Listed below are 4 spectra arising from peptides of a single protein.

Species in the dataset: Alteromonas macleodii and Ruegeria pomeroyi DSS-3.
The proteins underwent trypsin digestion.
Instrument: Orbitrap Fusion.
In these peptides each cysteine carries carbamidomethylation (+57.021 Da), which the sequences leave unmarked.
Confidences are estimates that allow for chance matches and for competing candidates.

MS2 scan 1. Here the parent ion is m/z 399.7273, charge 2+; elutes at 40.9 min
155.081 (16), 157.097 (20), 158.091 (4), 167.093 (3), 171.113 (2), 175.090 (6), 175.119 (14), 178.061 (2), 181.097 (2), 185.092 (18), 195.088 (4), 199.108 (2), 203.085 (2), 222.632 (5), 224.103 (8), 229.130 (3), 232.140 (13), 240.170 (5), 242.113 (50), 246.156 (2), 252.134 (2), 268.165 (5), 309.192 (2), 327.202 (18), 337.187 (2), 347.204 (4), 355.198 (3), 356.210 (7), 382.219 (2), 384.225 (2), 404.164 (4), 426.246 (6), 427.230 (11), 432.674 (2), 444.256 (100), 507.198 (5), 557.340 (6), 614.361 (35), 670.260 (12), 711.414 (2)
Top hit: SPGIPTAR
Reliability: very strong
Alternative assignments: -
Identified fragments: 155.081: PG internal, 157.097: a2, 158.091: y1-NH3, 171.113: GI internal, 175.119: y1, 181.097: PT-H2O internal, 185.092: b2, 199.108: PT internal, 222.632: y4^2+, 224.103: b3-H2O, 229.130: y2-NH3, 242.113: b3, 246.156: y2, 268.165: PGI internal, 327.202: a4, 337.187: b4-H2O, 347.204: y3, 355.198: b4, 356.210: y7^2+, 426.246: y4-H2O, 427.230: y4-NH3, 444.256: y4, 557.340: y5, 614.361: y6, 711.414: y7

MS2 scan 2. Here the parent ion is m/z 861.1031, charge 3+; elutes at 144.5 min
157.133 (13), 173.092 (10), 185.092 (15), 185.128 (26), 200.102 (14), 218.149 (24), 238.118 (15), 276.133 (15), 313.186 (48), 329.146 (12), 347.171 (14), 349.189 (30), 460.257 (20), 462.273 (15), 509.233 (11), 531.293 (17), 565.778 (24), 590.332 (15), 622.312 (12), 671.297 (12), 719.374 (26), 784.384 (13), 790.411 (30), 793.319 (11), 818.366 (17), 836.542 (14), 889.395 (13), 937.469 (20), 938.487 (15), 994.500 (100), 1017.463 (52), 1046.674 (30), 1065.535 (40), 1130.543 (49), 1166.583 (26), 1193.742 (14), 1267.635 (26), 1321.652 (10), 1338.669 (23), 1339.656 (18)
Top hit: LAQFAGDDAQLIATTAGFAEQLMAK
Reliability: very strong
Alternative assignments: -
Identified fragments: 157.133: a2, 173.092: AT internal, 185.128: b2, 200.102: AQ internal, 218.149: y2, 276.133: QF internal, 313.186: b3, 329.146: AEQ internal, 347.171: AQF internal, 349.189: y3, 460.257: b4, 462.273: y4, 531.293: b5, 590.332: y5, 719.374: y6, 790.411: y7, 818.366: b8, 889.395: b9, 994.500: y9, 1017.463: b10, 1065.535: y10, 1130.543: b11, 1166.583: y11, 1267.635: y12, 1321.652: y13-NH3, 1338.669: y13

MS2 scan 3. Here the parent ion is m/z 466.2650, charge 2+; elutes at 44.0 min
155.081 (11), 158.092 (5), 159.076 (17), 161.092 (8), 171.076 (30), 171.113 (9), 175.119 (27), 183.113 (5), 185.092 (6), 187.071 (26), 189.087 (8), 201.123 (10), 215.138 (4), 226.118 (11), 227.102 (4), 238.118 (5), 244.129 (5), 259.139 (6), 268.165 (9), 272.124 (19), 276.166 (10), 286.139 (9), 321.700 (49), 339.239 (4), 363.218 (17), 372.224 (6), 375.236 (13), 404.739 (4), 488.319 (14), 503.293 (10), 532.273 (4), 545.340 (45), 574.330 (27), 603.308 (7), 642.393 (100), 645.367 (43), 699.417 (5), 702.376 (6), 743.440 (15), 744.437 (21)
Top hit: STTPGLVTR
Reliability: very strong
Alternative assignments: -
Identified fragments: 155.081: PG internal, 158.092: y1-NH3, 161.092: a2, 171.076: b2-H2O, 171.113: GL internal, 175.119: y1, 183.113: VT-H2O internal, 189.087: b2, 201.123: VT internal, 259.139: y2-NH3, 268.165: PGL internal, 272.124: b3-H2O, 276.166: y2, 321.700: y6^2+, 363.218: y7-H2O^2+, 372.224: y7^2+, 375.236: y3, 488.319: y4, 545.340: y5, 642.393: y6, 743.440: y7

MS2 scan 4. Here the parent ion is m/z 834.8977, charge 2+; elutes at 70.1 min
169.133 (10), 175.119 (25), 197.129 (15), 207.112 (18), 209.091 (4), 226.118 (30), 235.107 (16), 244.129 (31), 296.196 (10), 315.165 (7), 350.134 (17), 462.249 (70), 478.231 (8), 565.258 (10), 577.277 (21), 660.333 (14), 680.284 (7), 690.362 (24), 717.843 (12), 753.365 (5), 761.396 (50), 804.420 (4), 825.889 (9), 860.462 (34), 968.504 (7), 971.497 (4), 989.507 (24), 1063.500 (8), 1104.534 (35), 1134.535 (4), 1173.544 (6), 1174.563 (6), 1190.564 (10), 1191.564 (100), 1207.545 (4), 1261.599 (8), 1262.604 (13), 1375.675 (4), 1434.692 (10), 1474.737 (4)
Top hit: YADKSDEVAIDGMVR
Reliability: very strong
Alternative assignments: -
Identified fragments: 175.119: y1, 207.112: a2, 235.107: b2, 244.129: DK internal, 315.165: ADK internal, 350.134: b3, 462.249: y4, 478.231: b4, 565.258: b5, 577.277: y5, 660.333: y12^2+, 680.284: b6, 690.362: y6, 717.843: y13^2+, 753.365: y14^2+, 761.396: y7, 825.889: precursor-H2O^2+, 860.462: y8, 971.497: y9-H2O, 989.507: y9, 1104.534: y10, 1173.544: y11-H2O, 1191.564: y11, 1207.545: b11, 1434.692: y13

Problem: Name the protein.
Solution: ATPase AAA-type core domain-containing protein (SPO3323, Q5LN89, Ruegeria pomeroyi).

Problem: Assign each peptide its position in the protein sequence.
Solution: SPGIPTAR (48-55), STTPGLVTR (59-67), LAQFAGDDAQLIATTAGFAEQLMAK (202-226), YADKSDEVAIDGMVR (614-628).

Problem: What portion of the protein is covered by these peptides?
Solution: The coverage comes to 57 of 645 residues, or 9%.